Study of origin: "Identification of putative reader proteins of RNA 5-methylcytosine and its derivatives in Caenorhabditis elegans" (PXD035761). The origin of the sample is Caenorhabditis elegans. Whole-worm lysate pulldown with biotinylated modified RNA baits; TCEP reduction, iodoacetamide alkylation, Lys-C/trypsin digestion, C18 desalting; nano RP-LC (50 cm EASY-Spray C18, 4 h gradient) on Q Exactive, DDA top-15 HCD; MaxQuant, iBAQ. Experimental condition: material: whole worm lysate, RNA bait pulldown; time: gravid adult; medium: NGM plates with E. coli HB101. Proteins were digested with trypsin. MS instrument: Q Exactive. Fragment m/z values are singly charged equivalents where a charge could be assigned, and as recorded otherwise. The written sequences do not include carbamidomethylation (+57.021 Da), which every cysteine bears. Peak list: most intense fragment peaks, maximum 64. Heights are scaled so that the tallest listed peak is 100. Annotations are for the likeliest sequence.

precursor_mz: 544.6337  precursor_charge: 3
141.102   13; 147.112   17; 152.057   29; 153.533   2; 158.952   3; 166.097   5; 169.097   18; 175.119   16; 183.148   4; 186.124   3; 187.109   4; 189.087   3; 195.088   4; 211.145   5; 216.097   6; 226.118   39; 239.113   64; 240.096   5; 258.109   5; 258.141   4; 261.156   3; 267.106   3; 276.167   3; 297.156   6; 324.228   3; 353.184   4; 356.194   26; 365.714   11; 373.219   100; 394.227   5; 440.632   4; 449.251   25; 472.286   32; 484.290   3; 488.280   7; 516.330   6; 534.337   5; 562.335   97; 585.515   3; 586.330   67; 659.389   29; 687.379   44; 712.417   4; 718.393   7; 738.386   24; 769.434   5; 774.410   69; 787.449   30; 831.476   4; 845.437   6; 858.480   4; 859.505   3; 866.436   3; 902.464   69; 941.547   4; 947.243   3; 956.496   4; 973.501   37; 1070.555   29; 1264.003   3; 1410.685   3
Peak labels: [(175.119, "y1 +R"), (276.167, "y2 +T"), (373.219, "y3 +P"), (472.286, "y4 +V"), (586.330, "y5 +N"), (687.379, "y6 +T"), (774.410, "y7 +S"), (845.437, "y8 +A"), (902.464, "y9 +G"), (973.501, "y10 +A"), (1070.555, "y11 +P"), (239.113, "b2 +HT"), (449.251, "b4 +PI"), (562.335, "b5 +L"), (659.389, "b6 +P"), (365.714, "b7^2+ +A"), (787.449, "b8 +G"), (394.227, "b8^2+"), (858.480, "b9 +A"), (356.194, "y3-17"), (712.417, "b7-18"), (769.434, "b8-18"), (534.337, "a5"), (141.102, "int(PA-28)"), (169.097, "int(PA)"), (183.148, "int(PI-28)"), (189.087, "int(ST)"), (211.145, "int(PI)"), (216.097, "int(TN)"), (226.118, "int(PAG)"), (297.156, "int(PAGA)"), (324.228, "int(PIL)")]
Likeliest peptide: HTPILPAGASTNVPTR
Probability correct: 0.99
Alternative assignments: none
Mods: none
Theoretical neutral mass: 1630.8791 Da
Share of listed intensity explained: 84%
Bonds covered: 13 of 15
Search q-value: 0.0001
Source protein: Nucleic acid-binding, OB-fold protein (CELE_D1007.8, Q9TXQ8)
Position in protein: 135-150
Precursor neutral mass: 1630.879 Da
Residues the ladder does not order: H1-T2, P3-I4